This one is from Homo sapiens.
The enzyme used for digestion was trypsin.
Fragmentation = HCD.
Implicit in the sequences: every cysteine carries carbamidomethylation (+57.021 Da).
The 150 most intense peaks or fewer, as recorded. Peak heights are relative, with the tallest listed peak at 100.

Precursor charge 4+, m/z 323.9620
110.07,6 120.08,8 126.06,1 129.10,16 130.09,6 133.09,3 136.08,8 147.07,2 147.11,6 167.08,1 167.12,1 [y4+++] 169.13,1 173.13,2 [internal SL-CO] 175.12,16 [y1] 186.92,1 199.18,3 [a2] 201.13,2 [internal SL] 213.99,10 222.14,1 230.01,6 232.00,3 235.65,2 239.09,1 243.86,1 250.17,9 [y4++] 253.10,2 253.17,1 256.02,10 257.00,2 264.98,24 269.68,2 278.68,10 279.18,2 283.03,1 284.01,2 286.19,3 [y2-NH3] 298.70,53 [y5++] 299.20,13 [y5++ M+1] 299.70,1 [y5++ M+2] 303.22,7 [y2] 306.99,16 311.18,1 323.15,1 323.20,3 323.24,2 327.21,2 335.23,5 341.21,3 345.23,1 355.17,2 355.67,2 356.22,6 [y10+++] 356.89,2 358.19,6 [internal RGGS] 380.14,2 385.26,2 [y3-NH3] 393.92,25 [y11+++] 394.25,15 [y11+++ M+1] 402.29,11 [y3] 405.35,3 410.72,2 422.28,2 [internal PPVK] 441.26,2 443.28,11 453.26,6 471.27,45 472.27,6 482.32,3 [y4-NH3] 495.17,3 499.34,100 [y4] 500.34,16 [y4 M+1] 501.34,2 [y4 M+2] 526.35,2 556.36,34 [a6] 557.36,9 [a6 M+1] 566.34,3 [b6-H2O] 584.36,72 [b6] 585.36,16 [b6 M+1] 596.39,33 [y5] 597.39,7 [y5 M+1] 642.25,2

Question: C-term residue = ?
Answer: Arginine (R).

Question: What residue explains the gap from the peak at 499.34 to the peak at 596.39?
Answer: The residue matching the gap of 97.05 is proline (P), residue mass 97.05.

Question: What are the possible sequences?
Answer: LIRGGSLPPVKR
Reliability: 0.99